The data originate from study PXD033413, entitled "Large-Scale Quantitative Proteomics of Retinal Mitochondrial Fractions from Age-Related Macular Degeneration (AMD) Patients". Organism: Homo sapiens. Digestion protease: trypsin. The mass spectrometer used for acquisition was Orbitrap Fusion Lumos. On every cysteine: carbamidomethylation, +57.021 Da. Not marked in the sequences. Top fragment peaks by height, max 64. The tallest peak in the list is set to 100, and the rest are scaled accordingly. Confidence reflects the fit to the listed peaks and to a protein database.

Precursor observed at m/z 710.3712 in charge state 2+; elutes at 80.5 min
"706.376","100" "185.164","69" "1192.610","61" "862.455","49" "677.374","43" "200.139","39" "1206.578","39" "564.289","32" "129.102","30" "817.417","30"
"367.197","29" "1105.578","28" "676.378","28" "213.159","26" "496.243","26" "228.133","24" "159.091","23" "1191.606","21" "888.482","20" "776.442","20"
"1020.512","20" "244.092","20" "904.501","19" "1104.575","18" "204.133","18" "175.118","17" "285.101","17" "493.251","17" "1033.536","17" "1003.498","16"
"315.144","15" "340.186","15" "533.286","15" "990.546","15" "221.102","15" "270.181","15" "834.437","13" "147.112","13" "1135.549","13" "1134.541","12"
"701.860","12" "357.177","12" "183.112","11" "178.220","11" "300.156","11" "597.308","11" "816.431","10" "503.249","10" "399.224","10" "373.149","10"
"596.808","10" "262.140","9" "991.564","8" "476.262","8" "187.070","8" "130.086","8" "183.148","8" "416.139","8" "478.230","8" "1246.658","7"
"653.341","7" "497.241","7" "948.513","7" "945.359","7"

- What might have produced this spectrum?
  #1 NLSDKWSLFGPR (prob. 0.99)

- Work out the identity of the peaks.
  159.09 immonium W, 175.12 y1+, 200.14 a2+, 228.13 b2+, 476.26 y4+, 596.81 y10++, 597.31 y10++ iso1, 653.34 y11++, 676.38 y6+, 701.86 prec-NH3++, 862.46 y7+, 990.55 y8+, 1105.58 y9+, 1192.61 y10+

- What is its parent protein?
  Putative monooxygenase p33MONOX (KIAA1191, Q96A73), residues 218 to 229.